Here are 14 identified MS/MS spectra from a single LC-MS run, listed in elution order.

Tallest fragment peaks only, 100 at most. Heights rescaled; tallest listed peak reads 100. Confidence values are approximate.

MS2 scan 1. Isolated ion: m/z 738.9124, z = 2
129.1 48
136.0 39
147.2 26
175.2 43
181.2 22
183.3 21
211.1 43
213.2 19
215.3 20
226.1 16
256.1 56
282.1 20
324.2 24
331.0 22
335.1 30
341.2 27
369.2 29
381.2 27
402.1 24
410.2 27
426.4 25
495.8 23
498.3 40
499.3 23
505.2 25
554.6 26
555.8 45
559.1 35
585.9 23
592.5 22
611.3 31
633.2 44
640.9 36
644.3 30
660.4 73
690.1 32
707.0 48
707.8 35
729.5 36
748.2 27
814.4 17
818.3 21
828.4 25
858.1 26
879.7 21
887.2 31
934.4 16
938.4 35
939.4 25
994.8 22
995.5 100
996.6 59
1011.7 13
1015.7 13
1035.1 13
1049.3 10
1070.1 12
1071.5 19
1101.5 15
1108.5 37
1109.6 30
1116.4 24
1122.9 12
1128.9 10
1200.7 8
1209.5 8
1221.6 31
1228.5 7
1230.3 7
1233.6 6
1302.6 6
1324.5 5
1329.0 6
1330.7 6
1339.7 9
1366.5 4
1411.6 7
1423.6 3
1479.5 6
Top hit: SAPLLGPAQHAVSTK [0.99]
Interpreted peaks:
129.1,y1-H2O
147.2,y1
256.1,b3
335.1,y3
341.2,a4
369.2,b4
498.3,y10++
505.2,y5
611.3,y12++
729.5,precursor-H2O++
818.3,b9-NH3
938.4,y9
939.4,y9 iso1
995.5,y10
996.6,y10 iso1
1108.5,y11
1109.6,y11 iso1
1221.6,y12
1302.6,a14
1330.7,b14

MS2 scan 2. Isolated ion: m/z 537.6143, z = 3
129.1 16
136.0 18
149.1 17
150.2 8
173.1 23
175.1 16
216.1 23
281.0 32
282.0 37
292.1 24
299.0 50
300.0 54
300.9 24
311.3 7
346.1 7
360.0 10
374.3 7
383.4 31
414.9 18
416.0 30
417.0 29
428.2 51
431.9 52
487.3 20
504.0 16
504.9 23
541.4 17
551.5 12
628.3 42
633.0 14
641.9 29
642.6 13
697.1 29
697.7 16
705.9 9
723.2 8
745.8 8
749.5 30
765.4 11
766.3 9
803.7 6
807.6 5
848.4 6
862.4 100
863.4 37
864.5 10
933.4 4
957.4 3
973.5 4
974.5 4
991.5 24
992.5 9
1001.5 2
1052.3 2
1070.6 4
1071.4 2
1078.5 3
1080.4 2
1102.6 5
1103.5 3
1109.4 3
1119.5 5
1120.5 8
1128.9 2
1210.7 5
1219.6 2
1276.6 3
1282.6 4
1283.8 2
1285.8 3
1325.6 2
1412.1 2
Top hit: LSQYQEPHSLPGVR [0.99]
Interpreted peaks:
136.0,Imm-Y
173.1,a2
175.1,y1
374.3,y7-H2O++
383.4,y7++
414.9,b7-H2O++
428.2,y4
431.9,y8++
487.3,y9-H2O++
541.4,y5
551.5,y10-H2O++
628.3,y6
633.0,y11-H2O++
641.9,y11++
697.1,y12-H2O++
705.9,y12++
749.5,y13++
765.4,y7
862.4,y8
863.4,y8 iso1
973.5,y9-H2O
991.5,y9
992.5,y9 iso1
1070.6,b9
1102.6,y10-NH3
1103.5,y10-NH3 iso1
1119.5,y10
1282.6,y11
1283.8,y11 iso1

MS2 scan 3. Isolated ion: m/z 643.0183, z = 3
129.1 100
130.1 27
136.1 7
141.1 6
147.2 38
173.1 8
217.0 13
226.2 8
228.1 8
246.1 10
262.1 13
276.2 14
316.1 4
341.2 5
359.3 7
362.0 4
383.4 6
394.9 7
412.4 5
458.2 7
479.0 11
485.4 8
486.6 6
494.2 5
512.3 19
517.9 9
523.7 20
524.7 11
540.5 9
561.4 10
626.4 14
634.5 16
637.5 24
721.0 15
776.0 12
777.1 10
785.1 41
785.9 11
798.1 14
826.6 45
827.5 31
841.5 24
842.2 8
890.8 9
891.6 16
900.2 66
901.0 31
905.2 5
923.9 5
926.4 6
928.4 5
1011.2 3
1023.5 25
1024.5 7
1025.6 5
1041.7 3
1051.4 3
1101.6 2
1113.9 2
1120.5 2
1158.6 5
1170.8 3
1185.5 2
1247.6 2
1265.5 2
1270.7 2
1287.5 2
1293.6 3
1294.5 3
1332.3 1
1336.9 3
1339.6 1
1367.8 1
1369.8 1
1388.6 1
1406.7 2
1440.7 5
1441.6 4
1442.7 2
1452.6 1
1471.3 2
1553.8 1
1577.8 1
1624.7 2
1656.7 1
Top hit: KFGEEIGRLQHASDLVK [0.99]
Interpreted peaks:
129.1,y1-H2O
147.2,y1
228.1,y2-H2O
246.1,y2
276.2,b2
316.1,b3-NH3
341.2,y3-H2O
359.3,y3
485.4,b13+++
523.7,b14+++
561.4,y5
776.0,b14-H2O++
785.1,b14++
798.1,y14++
826.6,y15++
841.5,b15++
890.8,b16++ or y16-H2O++
900.2,y16++
1158.6,b10
1336.9,y12

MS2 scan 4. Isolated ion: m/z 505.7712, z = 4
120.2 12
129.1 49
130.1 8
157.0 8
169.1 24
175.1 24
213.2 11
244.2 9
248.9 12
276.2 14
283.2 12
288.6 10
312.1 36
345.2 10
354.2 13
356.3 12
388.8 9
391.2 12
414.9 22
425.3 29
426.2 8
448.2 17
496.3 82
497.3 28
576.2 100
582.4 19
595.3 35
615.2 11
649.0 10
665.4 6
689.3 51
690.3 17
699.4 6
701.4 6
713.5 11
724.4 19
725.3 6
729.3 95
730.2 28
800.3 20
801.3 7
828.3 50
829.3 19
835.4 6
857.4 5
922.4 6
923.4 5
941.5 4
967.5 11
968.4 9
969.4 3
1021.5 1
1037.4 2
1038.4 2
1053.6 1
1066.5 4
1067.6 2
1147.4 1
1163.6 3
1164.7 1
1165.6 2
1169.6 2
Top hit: (ac)-AFKDPGKAPVDQEVAIHR [0.99]
Interpreted peaks:
175.1,y1
213.2,y3++
248.9,y4++
312.1,y2
356.3,y9+++
388.8,y10+++
425.3,y3
426.2,y3 iso1
496.3,y4
497.3,y4 iso1
576.2,b11-H2O++ or b11-NH3++
582.4,y10++
595.3,y5
649.0,b12++
701.4,y13-H2O++
713.5,b13++
724.4,y6
725.3,y6 iso1
835.4,y7-NH3
857.4,b8
967.5,y8
968.4,y8 iso1
1053.6,b10
1066.5,y9
1067.6,y9 iso1
1163.6,y10
1164.7,y10 iso1

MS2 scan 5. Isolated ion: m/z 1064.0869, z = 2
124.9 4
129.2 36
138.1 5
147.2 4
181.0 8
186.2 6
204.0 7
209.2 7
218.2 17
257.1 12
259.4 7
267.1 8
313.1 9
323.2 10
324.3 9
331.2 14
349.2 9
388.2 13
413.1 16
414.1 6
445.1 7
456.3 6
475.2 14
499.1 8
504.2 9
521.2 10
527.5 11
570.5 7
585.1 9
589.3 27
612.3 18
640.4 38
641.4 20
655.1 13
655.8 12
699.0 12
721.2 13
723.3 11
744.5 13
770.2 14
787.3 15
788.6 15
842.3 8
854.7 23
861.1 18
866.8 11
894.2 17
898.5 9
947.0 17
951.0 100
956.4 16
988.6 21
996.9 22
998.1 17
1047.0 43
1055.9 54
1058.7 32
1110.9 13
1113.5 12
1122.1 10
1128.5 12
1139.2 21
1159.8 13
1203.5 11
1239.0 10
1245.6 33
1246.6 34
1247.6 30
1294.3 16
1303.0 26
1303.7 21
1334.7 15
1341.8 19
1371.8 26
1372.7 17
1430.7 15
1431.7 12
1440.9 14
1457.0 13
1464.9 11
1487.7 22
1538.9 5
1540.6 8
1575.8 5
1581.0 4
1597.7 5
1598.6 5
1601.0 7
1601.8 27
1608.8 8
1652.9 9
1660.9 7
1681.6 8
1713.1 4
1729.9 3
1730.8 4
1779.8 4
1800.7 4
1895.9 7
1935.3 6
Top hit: KVIGELGGKDLDDVVNSGLAK [0.99]
Interpreted peaks:
129.2,y1-H2O
147.2,y1
218.2,y2
313.1,a3 or y3-H2O
323.2,b3-H2O
331.2,y3
388.2,y4
475.2,y5
527.5,b5
589.3,y6
612.3,a6
640.4,b6
641.4,b6 iso1
744.5,y15++
787.3,y8
894.2,y18++
951.0,y19++
1055.9,precursor-NH3++
1113.5,y11-NH3
1245.6,y12
1430.7,y14
1431.7,y14 iso1
1487.7,y15
1538.9,b15
1601.0,y16
1652.9,b16
1729.9,y17
1779.8,b18-NH3

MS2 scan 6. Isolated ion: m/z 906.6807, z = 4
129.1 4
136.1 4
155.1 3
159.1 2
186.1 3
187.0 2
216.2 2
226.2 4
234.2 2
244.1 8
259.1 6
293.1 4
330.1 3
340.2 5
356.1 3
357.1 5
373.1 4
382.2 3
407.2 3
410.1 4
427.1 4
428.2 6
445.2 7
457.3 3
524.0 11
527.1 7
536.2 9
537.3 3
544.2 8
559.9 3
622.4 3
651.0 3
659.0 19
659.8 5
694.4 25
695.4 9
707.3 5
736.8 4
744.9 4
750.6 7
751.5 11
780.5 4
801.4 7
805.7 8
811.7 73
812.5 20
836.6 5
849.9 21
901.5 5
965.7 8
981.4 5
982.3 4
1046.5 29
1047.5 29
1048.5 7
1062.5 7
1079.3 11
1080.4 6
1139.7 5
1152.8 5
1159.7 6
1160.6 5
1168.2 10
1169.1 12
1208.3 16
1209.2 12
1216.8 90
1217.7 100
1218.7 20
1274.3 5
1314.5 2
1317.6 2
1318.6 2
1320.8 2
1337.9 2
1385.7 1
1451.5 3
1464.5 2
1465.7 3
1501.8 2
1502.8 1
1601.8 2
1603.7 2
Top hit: SGNADVYENEIPGGQYTNLHFQAHSMGLGNKFK [0.99]
Interpreted peaks:
129.1,y1-H2O
136.1,Imm-Y
259.1,b3
330.1,b4
382.2,y7++
427.1,b5-H2O
428.2,b5-NH3
445.2,b5
527.1,b6-NH3
536.2,y4
537.3,y4 iso1
544.2,b6
559.9,y10++
707.3,b7
801.4,y14++
811.7,y22+++
965.7,y17++
981.4,y9
1079.3,b10
1139.7,y20++
1168.2,y21++
1216.8,y22++
1217.7,b22++
1317.6,y12
1318.6,y12 iso1

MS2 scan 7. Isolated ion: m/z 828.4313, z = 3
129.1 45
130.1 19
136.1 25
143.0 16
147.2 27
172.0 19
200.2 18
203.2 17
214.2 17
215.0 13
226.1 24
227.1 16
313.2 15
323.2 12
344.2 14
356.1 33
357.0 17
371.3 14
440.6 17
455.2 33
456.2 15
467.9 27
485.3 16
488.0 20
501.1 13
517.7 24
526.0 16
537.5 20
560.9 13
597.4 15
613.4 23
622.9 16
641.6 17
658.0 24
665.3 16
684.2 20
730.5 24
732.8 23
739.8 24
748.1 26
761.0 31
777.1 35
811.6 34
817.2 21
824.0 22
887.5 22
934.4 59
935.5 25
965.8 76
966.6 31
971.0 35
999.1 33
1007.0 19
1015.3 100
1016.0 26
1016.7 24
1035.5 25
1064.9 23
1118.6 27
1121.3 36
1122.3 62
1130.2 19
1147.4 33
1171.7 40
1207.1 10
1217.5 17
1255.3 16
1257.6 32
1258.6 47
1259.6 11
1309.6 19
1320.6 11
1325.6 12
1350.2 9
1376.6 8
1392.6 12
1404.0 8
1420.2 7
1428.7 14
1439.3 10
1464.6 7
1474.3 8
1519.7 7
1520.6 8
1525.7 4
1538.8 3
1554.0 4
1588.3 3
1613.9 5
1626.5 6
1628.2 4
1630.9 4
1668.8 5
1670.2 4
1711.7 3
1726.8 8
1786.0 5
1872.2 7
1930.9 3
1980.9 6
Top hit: AAVNVVDFDDKYIVSASGDRTIK [0.90]
Interpreted peaks:
129.1,y1-H2O
136.1,Imm-Y
143.0,b2
147.2,y1
214.2,a3
344.2,y3-NH3
356.1,b4
455.2,b5
467.9,y9++
748.1,y20+++
777.1,y14++
934.4,y9
935.5,y9 iso1
965.8,y17++
1015.3,y18++
1064.9,y19++
1121.3,y20++
1309.6,y12

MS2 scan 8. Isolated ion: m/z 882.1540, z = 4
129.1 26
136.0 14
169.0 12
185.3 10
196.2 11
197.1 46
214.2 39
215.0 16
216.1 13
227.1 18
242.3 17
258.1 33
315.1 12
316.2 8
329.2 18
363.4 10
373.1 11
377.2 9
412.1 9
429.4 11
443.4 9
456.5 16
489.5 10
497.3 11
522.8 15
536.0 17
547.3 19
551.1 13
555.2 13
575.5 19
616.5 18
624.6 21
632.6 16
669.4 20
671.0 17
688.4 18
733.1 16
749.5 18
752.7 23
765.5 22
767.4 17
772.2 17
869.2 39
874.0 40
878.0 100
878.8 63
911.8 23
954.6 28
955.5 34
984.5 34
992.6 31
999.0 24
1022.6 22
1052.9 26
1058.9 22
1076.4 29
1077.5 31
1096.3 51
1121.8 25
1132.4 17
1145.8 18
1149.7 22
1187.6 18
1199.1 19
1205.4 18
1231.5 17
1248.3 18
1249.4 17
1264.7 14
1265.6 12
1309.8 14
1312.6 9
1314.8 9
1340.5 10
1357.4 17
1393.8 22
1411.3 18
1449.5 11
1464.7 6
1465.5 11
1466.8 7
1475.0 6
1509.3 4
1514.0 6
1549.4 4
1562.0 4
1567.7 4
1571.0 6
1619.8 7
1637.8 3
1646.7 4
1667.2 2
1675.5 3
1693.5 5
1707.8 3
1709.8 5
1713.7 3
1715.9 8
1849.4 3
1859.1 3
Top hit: QLSTEQESKSEQDQAENEAEDSAILMDRLCK [0.98]
Interpreted peaks:
214.2,a2
242.3,b2
329.2,b3
363.4,y3
575.5,y10++
624.6,b11++
669.4,b6-H2O
733.1,y13++
765.5,y6
878.0,precursor-H2O++++
954.6,y17++
1022.6,b18-H2O++
1076.4,y19++
1149.7,y10
1248.3,y22++
1264.7,y11
1265.6,y11 iso1
1312.6,y23++
1393.8,y12
1464.7,y13
1707.8,y15

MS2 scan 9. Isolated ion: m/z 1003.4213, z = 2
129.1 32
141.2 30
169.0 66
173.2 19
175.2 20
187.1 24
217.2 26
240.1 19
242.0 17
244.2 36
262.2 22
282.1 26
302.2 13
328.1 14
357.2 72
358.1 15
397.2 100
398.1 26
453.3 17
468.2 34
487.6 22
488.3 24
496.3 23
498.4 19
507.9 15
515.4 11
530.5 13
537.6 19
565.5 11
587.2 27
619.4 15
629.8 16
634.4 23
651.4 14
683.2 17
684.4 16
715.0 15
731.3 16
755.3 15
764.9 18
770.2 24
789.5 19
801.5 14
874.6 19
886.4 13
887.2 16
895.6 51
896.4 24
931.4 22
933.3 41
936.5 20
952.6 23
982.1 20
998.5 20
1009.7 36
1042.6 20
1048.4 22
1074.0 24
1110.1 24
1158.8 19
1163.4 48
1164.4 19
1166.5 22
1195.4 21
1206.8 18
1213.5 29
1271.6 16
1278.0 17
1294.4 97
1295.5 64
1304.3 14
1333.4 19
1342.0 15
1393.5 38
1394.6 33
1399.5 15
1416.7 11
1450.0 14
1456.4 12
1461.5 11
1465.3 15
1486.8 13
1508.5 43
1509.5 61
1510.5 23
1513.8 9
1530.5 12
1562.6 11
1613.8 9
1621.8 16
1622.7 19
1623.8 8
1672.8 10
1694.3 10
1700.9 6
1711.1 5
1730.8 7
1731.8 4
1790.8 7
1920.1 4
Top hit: SEPALDVMDDYSEYESR [0.99]
Interpreted peaks:
175.2,y1
262.2,y2
357.2,a4
683.2,y5
770.2,y6
895.6,y15++
933.3,y7
1048.4,y8
1163.4,y9
1164.4,y9 iso1
1294.4,y10
1295.5,y10 iso1
1393.5,y11
1394.6,y11 iso1
1508.5,y12

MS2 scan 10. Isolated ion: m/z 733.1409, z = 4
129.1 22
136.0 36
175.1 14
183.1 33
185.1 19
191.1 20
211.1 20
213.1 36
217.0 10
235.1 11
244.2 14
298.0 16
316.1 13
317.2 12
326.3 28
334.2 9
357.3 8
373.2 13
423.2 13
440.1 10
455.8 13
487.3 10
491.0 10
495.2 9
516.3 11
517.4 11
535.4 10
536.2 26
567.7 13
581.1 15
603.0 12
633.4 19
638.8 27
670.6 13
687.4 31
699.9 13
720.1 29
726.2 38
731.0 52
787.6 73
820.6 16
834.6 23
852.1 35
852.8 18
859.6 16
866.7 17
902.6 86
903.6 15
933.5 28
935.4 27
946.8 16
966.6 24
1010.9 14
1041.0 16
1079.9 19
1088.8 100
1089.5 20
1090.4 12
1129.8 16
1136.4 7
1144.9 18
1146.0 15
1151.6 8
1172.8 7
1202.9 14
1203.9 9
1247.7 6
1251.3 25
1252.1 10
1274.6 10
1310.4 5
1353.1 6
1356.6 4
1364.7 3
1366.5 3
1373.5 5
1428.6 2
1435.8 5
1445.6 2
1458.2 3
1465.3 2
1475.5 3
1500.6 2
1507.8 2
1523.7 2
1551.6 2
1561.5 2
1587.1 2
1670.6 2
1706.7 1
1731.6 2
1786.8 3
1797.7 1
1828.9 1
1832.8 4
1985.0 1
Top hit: AFPLPDIPFQTELSSQQVTLKERER [0.99]
Interpreted peaks:
175.1,y1
191.1,a2
316.1,b3
687.4,y11++
726.2,y18+++
731.0,y12++
787.6,y13++
852.1,y14++
902.6,y15++
966.6,y16++
1088.8,y18++
1144.9,y19++
1202.9,y20++
1251.3,y21++
1373.5,y11
1786.8,y15-NH3

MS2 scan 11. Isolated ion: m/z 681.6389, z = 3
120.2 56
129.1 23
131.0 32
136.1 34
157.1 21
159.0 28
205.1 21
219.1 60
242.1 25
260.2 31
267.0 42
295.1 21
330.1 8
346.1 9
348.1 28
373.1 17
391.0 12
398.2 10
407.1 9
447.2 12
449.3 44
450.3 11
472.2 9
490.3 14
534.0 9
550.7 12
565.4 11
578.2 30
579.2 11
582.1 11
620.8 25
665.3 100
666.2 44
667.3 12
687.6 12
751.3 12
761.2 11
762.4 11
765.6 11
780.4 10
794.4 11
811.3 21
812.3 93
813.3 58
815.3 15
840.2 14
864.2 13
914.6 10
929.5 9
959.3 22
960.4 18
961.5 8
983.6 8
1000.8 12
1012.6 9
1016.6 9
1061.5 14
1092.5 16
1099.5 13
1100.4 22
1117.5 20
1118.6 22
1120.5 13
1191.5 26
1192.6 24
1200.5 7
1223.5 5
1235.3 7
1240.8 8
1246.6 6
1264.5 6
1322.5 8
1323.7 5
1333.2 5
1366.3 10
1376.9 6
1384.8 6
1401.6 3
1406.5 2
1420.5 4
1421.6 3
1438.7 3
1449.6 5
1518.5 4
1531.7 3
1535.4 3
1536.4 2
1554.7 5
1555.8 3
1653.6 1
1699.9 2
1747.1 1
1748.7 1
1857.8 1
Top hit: SATMVDSSFGTFFSETGSGK [0.99]
Interpreted peaks:
120.2,Imm-F
129.1,y1-H2O
131.0,a2
159.0,b2
242.1,b3-H2O
260.2,b3
330.1,y4-H2O
348.1,y4
373.1,b4-H2O
391.0,b4
449.3,y5
450.3,y5 iso1
472.2,b5-H2O
490.3,b5
550.7,y11-NH3++ or y11-H2O++
578.2,y6
579.2,y6 iso1
665.3,y7
666.2,y7 iso1
751.3,a8
761.2,b8-H2O
794.4,y8-H2O
812.3,y8
813.3,y8 iso1
959.3,y9
1099.5,y11-H2O
1100.4,y11-NH3
1117.5,y11
1246.6,y12-H2O
1264.5,y12
1438.7,y14

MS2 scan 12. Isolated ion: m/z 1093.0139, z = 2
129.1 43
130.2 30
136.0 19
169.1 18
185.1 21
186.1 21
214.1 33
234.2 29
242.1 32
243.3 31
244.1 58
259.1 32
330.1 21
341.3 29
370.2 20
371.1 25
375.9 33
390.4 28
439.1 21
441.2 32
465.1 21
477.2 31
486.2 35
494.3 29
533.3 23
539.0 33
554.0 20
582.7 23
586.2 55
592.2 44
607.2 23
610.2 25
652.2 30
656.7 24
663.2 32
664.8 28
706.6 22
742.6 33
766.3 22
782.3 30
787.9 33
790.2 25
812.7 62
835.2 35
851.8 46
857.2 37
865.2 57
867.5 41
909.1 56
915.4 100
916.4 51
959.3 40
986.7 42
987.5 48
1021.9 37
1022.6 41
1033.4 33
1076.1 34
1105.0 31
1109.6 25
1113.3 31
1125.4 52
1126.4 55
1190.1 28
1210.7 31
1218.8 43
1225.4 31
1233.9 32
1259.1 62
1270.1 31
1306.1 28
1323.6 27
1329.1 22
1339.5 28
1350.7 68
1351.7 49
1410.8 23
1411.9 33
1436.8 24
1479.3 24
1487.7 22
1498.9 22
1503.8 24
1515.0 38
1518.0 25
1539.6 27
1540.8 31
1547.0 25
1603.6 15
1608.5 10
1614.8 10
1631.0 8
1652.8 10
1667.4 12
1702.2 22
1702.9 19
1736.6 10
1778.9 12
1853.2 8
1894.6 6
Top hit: NVGFDIEAETAAVKDMMESK [0.90]
Interpreted peaks:
129.1,y1-H2O
214.1,b2
234.2,y2
494.3,y4
533.3,b5
607.2,y5-H2O
986.7,y18++
1109.6,y10
1210.7,y11
1218.8,b12
1339.5,y12
1410.8,y13
1539.6,y14
1540.8,y14 iso1
1652.8,y15

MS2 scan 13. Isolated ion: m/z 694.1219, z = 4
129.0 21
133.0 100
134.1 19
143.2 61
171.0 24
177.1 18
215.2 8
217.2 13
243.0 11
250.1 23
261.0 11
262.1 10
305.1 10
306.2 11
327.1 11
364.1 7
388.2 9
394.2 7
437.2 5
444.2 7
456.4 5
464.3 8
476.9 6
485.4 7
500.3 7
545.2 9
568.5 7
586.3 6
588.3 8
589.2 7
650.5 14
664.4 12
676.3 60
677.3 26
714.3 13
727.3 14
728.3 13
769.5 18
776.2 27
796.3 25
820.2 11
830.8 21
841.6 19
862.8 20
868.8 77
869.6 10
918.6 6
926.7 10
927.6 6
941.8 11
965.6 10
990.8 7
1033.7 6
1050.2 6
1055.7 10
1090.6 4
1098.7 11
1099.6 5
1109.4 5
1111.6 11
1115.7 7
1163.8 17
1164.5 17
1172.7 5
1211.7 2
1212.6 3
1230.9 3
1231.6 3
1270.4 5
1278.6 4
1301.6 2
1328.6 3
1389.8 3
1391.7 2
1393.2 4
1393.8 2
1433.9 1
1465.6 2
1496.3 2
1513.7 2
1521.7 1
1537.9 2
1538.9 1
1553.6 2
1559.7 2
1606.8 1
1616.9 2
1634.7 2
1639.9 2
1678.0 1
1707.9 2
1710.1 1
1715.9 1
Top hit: AVNYSELDKDTPNDLEKLINQLIK [0.99]
Interpreted peaks:
129.0,y1-H2O
143.2,a2
171.0,b2
243.0,y2-NH3
485.4,y8++
568.5,b10++
664.4,b6
769.5,y13++
776.2,y20+++
820.2,y14++
830.8,y21+++
841.6,y7
868.8,y22+++
941.8,y16++
1055.7,y18++
1098.7,y9
1099.6,y9 iso1
1111.6,y19-NH3++ or y19-H2O++
1163.8,y20++
1211.7,y10
1537.9,y13
1538.9,y13 iso1

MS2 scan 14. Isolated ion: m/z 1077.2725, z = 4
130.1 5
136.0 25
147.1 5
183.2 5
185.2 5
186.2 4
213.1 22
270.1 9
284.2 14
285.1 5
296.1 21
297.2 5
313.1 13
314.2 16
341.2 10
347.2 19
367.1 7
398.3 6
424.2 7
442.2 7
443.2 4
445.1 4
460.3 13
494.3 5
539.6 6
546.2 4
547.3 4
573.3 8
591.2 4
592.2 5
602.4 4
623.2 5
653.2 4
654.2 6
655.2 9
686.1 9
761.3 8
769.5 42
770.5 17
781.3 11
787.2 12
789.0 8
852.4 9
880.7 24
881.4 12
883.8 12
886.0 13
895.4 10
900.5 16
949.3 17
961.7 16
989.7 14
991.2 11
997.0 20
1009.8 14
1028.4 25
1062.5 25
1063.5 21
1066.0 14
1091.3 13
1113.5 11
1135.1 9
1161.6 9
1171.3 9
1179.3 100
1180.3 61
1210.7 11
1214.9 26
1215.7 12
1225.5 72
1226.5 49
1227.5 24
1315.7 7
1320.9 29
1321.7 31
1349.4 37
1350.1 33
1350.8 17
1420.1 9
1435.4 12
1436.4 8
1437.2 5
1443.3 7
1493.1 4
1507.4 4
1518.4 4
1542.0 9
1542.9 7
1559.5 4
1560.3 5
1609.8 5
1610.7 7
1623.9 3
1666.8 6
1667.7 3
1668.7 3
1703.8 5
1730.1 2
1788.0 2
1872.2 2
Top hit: KSDLFQDDLYPDTAGPDAPIEAEDWFDGKNADPVLISLK [0.90] or KSDLFQDDLYPDTAGPDAPVEAEDWFDGKNADPILISLK [0.10]
Interpreted peaks (first sequence):
130.1,y1-NH3
136.0,Imm-Y
147.1,y1
296.1,b5++
313.1,b3-H2O
314.2,b3-NH3
347.2,y3
460.3,y4
573.3,y5 or b5-H2O
591.2,b5
769.5,y7
770.5,y7 iso1
852.4,y15++
880.7,y24+++
949.3,b8
1062.5,b9
1063.5,b9 iso1
1179.3,y21++
1214.9,y22++
1225.5,b10
1226.5,b10 iso1
1320.9,y24++ or b36+++
1349.4,y25++
1350.1,b37+++
1435.4,y27++
1609.8,b14
1666.8,b15
1667.7,b15 iso1

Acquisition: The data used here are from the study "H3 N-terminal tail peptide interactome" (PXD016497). Source species: Xenopus laevis. The proteins were cleaved with trypsin. Which instrument and fragmentation? Orbitrap Fusion and HCD. MS2 resolution: low (0.5 m/z tolerance).